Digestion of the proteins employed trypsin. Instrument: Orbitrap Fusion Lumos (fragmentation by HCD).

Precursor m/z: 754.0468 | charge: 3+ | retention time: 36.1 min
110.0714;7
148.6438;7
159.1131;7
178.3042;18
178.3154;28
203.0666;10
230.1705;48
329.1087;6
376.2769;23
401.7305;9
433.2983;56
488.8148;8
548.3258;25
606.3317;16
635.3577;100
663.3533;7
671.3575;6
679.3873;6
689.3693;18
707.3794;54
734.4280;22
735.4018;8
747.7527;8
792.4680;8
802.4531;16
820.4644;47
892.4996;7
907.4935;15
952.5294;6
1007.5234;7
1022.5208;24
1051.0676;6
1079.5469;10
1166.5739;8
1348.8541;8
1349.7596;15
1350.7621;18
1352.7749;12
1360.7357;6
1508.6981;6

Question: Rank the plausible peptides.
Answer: [+229.1629]-SSTTTISDGSSDASVSDGK[+229.1629] (99%)

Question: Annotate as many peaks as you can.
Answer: 376.2769 y1, 433.2983 y2, 548.3258 y3, 635.3577 y4, 734.4280 y5, 892.4996 y7, 1007.5234 y8, 606.3317 b4, 707.3794 b5, 820.4644 b6, 907.4935 b7, 1022.5208 b8, 1079.5469 b9, 1166.5739 b10, 689.3693 b5-H2O, 802.4531 b6-H2O, 1508.6981 b14-H2O, 679.3873 a5, 792.4680 a6, 203.0666 int SD, 230.1705 whole tag

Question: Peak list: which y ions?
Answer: y1, y2, y3, y4, y5, y7 and y8.